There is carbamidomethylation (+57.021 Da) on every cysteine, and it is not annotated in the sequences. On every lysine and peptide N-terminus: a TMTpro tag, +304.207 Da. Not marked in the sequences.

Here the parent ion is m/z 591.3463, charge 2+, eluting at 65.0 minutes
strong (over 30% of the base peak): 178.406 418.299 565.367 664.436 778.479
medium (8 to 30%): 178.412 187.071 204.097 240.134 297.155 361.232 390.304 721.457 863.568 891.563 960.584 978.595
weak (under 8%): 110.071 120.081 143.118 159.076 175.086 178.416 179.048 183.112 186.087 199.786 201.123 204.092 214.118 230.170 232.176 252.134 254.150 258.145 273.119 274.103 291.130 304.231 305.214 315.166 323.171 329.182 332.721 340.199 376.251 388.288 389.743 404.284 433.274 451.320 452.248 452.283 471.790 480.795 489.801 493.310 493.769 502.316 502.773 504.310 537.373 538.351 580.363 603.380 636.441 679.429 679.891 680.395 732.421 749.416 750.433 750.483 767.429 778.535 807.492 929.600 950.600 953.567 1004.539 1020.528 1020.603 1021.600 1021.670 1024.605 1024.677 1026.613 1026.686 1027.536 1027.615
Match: IFVGGLSAN
Reliability: confident
Mods: only the fixed ones
Calculated mass: 1180.6777 Da
Explained intensity: 66%
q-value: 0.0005
Specificity: one end was not made by the enzyme
Order not shown by the fragments: A8-N9
Peak assignments: [(778.479, "b(5)"), (565.367, "b(2)"), (664.436, "b(3)"), (418.299, "b(1)"), (721.457, "b(4)"), (960.584, "b(7)-H2O"), (891.563, "b(6)"), (204.097, "y(2)"), (240.134, "GLS-H2O internal"), (187.071, "y(2)-NH3"), (863.568, "a(6)"), (978.595, "b(7)"), (390.304, "a(1)"), (183.112, "LS-H2O internal"), (636.441, "a(3)"), (305.214, "tag ion"), (291.130, "y(3)"), (159.076, "SA internal"), (120.081, "imm. F"), (750.483, "a(5)"), (537.373, "a(2)"), (315.166, "GGLS internal"), (201.123, "LS internal"), (950.600, "a(7)"), (274.103, "y(3)-NH3"), (258.145, "GLS internal"), (273.119, "y(3)-H2O"), (214.118, "VGG internal"), (329.182, "GLSA internal"), (186.087, "y(2)-H2O")]

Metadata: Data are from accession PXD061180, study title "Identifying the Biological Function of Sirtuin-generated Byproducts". Species sampled: Homo sapiens. The sample: strain: HCT116; material: cell lysate; extract: soluble fraction after 48-58 °C heat gradient; multiplexed treatments: water control, O-acetyl-ADP-ribose, ADP-ribose, nicotinamide, NAD, AMP (1 mM each). Peptides were produced with trypsin as the protease. Spectra from Orbitrap Fusion Lumos, fragmentation method HCD.